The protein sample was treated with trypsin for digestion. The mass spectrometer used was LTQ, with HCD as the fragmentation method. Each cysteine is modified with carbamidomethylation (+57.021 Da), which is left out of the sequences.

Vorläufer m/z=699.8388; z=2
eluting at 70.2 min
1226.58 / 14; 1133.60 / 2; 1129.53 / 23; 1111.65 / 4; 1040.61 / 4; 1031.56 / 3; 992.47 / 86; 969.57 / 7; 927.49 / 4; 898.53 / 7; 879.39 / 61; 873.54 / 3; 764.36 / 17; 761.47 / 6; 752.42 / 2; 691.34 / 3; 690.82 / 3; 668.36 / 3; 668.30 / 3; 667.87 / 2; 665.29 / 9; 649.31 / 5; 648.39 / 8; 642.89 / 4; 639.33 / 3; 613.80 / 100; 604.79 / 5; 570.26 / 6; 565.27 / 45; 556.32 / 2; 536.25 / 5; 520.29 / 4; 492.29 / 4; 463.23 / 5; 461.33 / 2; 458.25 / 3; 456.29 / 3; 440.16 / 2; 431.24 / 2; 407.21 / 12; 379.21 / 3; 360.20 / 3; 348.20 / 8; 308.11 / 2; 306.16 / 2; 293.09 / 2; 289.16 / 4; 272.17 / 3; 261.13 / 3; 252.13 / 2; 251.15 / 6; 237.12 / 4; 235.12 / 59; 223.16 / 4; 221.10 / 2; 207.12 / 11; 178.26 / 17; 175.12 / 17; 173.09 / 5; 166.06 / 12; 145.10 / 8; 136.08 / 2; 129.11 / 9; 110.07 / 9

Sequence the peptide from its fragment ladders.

With m/z 699.8388 and charge 2+, the precursor has a neutral mass of 1397.663 Da.

y ions read from the C-terminal end; the starting point is water plus a proton (19.018):
y1 175.12: +156.10 = R
y2 306.16: +131.04 = M
y4 536.25: +230.09 = a gap that could be E + T, or M + V
y5 665.29: +129.04 = E
y6 764.36: +99.07 = V
y7 879.39: +115.03 = D
y9 1129.53: +250.14 = a gap that could be H + L/I
y10 1226.58: +97.05 = P
From: last y ion; to: whole peptide (MH+); difference: 172.09 = a gap that could be A + T

b series | from N-terminus | start H+ (1.007):
b2 173.09: +172.08 = a gap that could be A + T
b4 407.21: +234.12 = a gap that could be A + Y, or F + S, or H + P
b5 520.29: +113.08 = L/I
b? 992.47: +472.18 = a stretch of undetermined residues
Spacing between the final b ion and MH+ minus water: 388.19 = a stretch of undetermined residues

b 407.21 plus y 1129.53 differs from the neutral mass plus two protons by 137.06 = H
b 992.47 plus y 536.25 differs from the neutral mass plus two protons by 129.04 = E
b 992.47 plus y 306.16 differs from the neutral mass plus two protons by 101.05 = T

From these steps alone: (172.08 Da)PHLDVEETMR. Any L could be I.

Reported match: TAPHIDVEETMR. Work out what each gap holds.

Gap 172.08 -> TA (172.085)
Peptide mass: 1397.661 Da (calculated).

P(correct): 99%
Identified fragments: 110.07 is immonium H; 145.10 is a2; 173.09 is b2; 175.12 is y1; 207.12 is int. PH-CO; 223.16 is int. HI-CO; 235.12 is int. PH; 251.15 is int. HI; 252.13 is b3-H2O; 306.16 is y2; 348.20 is int. PHI; 379.21 is a4; 407.21 is b4; 463.23 is int. PHID; 492.29 is a5; 520.29 is b5; 536.25 is y4; 565.27 is y9++; 604.79 is y10-H2O++; 613.80 is y10++; 649.31 is y11++; 665.29 is y5; 691.34 is int. PHIDVE; 764.36 is y6; 879.39 is y7; 992.47 is b9; 1129.53 is y9; 1226.58 is y10